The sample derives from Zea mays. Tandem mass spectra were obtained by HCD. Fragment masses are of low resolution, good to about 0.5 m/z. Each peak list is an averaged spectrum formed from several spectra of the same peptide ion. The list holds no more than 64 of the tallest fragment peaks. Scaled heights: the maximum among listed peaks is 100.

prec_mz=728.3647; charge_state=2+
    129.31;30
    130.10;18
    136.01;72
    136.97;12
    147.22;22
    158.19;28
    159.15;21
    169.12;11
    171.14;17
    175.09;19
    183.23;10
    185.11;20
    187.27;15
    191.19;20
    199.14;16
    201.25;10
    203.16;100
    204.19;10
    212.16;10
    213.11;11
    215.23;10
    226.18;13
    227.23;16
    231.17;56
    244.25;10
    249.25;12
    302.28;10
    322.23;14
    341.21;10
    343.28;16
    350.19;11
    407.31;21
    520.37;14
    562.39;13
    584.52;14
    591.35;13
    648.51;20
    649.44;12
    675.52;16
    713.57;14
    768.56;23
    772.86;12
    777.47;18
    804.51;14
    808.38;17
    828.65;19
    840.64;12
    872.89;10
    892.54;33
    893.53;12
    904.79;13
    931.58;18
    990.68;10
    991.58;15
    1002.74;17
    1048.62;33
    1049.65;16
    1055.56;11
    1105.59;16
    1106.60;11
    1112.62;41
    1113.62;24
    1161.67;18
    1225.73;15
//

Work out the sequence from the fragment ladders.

A precursor at m/z 728.3647 with charge 2+ means a neutral mass of 1454.715 Da.

y series, reading in from the C-terminus, initial value water plus a proton (19.018):
y1 147.22: +128.20 = K/Q
y3 407.31: +260.09 = a gap, perhaps E + M, or F + L/I, or L/I + M(+15.99), or P + Y
y4 520.37: +113.06 = L/I
y5 591.35: +70.98 = A
y6 648.51: +57.16 = G
y7 777.47: +128.96 = E
y8 892.54: +115.07 = D
y9 1055.56: +163.02 = Y
y10 1112.62: +57.06 = G
y11 1225.73: +113.11 = L/I
Spacing between the final y ion and MH+: 229.99 = a gap, perhaps D + D, or E + T, or M + V

b series, reading in from the N-terminus, initial value a proton (1.007):
b2 231.17: +230.16 = a gap, perhaps D + D, or E + T, or M + V
b 808.38: +577.21 = residues not identified by this step

So far the sequence reads [gap 230.16]LGYDEGAL[gap 260.09](K/Q), with masses in place of the unread parts. L stands for leucine or isoleucine, which have the same mass.

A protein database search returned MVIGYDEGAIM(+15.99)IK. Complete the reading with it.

- MV: calculated 230.109, observed 230.16
- M(+15.99)I: calculated 260.119, observed 260.09
Its calculated mass is 1454.715 Da, and the precursor gives 1454.715.

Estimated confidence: near certain, 99%
Matched peaks:
129.31  y(1)-H2O
136.01  immonium Y
147.22  y(1)
203.16  a(2)
213.11  b(2)-H2O
231.17  b(2)
407.31  y(3)
520.37  y(4)
591.35  y(5)
648.51  y(6)
777.47  y(7)
808.38  b(7)
892.54  y(8)
893.53  y(8) 13C
1055.56  y(9)
1112.62  y(10)
1113.62  y(10) 13C
1225.73  y(11)